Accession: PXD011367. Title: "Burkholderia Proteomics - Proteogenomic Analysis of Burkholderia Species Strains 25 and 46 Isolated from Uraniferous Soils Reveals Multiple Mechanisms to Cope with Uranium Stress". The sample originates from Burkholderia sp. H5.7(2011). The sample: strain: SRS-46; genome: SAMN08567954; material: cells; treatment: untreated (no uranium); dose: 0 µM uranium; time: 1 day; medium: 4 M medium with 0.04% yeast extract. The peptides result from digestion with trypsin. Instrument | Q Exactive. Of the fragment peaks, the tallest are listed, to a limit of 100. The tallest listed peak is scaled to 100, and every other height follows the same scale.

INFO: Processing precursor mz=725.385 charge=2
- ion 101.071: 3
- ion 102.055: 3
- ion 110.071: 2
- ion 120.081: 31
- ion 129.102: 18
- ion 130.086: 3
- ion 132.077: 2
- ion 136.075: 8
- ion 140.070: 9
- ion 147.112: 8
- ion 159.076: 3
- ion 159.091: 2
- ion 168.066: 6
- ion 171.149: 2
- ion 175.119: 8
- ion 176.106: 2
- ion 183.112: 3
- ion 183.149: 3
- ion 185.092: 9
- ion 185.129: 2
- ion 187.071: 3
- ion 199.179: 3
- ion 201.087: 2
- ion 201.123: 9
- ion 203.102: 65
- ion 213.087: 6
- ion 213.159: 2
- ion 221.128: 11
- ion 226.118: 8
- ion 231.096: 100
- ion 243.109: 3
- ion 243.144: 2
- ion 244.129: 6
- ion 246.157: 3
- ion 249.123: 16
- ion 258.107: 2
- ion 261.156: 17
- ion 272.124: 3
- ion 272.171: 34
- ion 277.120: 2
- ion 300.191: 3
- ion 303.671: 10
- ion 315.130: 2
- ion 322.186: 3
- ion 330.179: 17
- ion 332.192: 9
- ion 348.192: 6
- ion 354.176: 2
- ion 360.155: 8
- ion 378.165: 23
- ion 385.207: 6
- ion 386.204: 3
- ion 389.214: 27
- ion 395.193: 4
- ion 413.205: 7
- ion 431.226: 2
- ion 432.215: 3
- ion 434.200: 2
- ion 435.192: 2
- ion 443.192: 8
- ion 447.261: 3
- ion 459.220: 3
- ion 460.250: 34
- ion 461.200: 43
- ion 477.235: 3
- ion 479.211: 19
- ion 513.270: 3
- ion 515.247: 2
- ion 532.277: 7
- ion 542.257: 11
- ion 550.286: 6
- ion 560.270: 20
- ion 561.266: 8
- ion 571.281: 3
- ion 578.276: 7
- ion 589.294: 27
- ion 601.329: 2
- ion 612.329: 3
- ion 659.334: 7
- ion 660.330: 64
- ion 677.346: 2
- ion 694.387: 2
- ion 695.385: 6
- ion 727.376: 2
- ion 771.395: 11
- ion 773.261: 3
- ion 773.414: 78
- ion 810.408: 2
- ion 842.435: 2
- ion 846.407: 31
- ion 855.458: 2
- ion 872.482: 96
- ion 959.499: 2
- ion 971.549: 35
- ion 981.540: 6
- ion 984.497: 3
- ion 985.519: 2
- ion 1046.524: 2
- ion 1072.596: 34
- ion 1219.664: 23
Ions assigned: 102.055 -> Imm-E, 120.081 -> Imm-F, 129.102 -> y(1)-H2O, 130.086 -> y(1)-NH3, 147.112 -> y(1), 183.112 -> internal TV-H2O, 185.129 -> internal LA, 201.087 -> internal AE, 201.123 -> internal TV, 203.102 -> a(2), 213.087 -> b(2)-H2O, 213.159 -> internal VL, 221.128 -> internal FT-CO, 231.096 -> b(2), 243.109 -> internal GAN, 243.144 -> y(2)-H2O, 244.129 -> y(2)-NH3, 249.123 -> internal FT, 258.107 -> internal EAG, 261.156 -> y(2), 272.124 -> internal AEA, 277.120 -> internal EF, 300.191 -> internal TVV, 330.179 -> internal FTV-H2O, 332.192 -> y(3), 348.192 -> internal FTV, 360.155 -> b(3)-H2O, 378.165 -> b(3), 385.207 -> internal LAEA, 389.214 -> y(4), 447.261 -> internal FTVV, 460.250 -> y(5), 461.200 -> b(4)-H2O, 477.235 -> internal EFTV, 479.211 -> b(4), 550.286 -> a(5), 560.270 -> b(5)-H2O, 571.281 -> y(6)-H2O, 578.276 -> b(5), 589.294 -> y(6), 601.329 -> y(12)-H2O++, 659.334 -> b(6)-H2O, 660.330 -> y(7), 677.346 -> b(6), 773.414 -> y(8), 855.458 -> y(9)-NH3, 872.482 -> y(9), 971.549 -> y(10), 1072.596 -> y(11), 1219.664 -> y(12)
Match: TEFTVVLAEAGANK (0.99)
Modified residues: none
Chemical formula: C64H104N16O22
Calculated monoisotopic mass: 1448.7511 Da
Bond coverage: 12 of 13
Neutral mass: 1448.755 Da
Order not shown by the fragments: T1-E2